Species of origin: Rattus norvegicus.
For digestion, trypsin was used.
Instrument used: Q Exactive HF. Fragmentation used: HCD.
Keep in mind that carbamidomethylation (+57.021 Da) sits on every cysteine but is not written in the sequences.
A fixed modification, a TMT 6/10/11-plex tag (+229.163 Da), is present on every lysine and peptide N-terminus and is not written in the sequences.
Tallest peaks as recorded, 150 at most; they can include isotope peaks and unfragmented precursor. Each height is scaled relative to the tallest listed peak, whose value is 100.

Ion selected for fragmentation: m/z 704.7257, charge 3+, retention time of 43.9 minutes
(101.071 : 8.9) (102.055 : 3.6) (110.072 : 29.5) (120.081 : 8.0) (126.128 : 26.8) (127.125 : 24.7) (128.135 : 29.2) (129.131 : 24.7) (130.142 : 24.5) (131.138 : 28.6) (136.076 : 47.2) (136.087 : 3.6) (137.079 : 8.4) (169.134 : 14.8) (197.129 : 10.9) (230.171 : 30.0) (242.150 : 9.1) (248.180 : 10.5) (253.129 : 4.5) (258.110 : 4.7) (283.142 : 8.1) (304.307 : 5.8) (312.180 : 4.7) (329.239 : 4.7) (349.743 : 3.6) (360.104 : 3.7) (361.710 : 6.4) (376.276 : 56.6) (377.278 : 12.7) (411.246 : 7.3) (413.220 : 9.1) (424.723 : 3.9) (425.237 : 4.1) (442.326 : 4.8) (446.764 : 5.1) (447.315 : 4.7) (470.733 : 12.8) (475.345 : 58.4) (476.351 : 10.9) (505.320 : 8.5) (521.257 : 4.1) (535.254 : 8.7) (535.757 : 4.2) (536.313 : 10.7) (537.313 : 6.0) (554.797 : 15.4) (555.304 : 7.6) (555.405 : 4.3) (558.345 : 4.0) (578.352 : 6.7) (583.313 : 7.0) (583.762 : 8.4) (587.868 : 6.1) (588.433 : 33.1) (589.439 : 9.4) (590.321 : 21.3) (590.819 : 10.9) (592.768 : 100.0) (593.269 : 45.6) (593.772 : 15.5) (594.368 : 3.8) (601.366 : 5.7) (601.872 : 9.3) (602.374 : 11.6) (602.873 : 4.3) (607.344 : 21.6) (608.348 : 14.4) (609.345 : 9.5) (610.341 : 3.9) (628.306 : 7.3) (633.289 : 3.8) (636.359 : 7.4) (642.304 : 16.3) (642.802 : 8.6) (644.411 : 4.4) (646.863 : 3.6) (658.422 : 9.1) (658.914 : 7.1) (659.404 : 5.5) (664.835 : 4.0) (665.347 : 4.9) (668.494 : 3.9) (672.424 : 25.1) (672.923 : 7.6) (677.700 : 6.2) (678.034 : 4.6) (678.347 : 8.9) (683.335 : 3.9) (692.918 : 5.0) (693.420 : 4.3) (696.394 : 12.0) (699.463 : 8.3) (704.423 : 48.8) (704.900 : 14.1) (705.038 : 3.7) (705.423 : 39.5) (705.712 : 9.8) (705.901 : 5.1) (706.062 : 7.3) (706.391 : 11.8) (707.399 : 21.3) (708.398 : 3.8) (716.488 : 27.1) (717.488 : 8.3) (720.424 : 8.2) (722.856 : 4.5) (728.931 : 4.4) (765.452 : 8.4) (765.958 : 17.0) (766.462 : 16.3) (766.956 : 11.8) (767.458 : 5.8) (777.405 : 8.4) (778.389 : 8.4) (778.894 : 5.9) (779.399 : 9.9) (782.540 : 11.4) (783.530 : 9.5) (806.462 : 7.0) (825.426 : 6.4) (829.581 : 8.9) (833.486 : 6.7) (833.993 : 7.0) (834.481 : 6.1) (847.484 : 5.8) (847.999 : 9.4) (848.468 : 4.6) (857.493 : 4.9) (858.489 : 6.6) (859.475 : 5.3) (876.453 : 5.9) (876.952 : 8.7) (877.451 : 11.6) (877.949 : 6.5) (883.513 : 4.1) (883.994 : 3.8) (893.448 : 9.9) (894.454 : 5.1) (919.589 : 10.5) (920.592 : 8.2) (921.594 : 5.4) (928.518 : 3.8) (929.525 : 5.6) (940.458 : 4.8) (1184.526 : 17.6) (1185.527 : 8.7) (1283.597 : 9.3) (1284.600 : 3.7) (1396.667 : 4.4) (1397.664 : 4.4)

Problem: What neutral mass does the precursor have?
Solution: M = (m/z − 1.00728) × 3 = 2111.155 Da.

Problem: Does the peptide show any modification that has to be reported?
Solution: No, none to report.

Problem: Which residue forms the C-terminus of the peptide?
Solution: That is lysine (K).

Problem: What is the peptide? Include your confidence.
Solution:
#1 DHTLEDEDVIQIVK - very strong, 99%

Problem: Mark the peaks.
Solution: 376.28 is y1; 475.35 is y2; 588.43 is y3; 716.49 is y4; 696.39 is b4; 825.43 is b5; 413.22 is b5++; 940.46 is b6; 470.73 is b6++; 535.25 is b7++; 1184.53 is b8; 592.77 is b8++; 1283.60 is b9; 642.30 is b9++; 699.46 is y4-NH3; 578.35 is y8-NH3++; 583.76 is b8-H2O++; 360.10 is int DED; 101.07 is Imm-Q; 102.06 is Imm-E; 110.07 is Imm-H; 230.17 is tag ion; 126.13 is reporter ion; 127.13 is reporter ion; 128.14 is reporter ion; 129.13 is reporter ion; 130.14 is reporter ion; 131.14 is reporter ion; 377.28 is y1 M+1; 476.35 is y2 M+1; 535.76 is b7++ M+1; 589.44 is y3 M+1; 593.27 is b8++ M+1; 593.77 is b8++ M+2; 642.80 is b9++ M+1; 717.49 is y4 M+1; 1185.53 is b8 M+1; 1284.60 is b9 M+1

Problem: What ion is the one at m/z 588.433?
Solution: m/z 588.433 is due to y3, that is, the last 3 residues (IVK), charge 1+.

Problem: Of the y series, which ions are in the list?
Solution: y1, y2, y3 and y4.

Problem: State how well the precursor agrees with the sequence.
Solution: Taking 704.7245 as the calculated m/z, the error equals +1.7 ppm.

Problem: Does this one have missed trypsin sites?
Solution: Missed cleavages: none.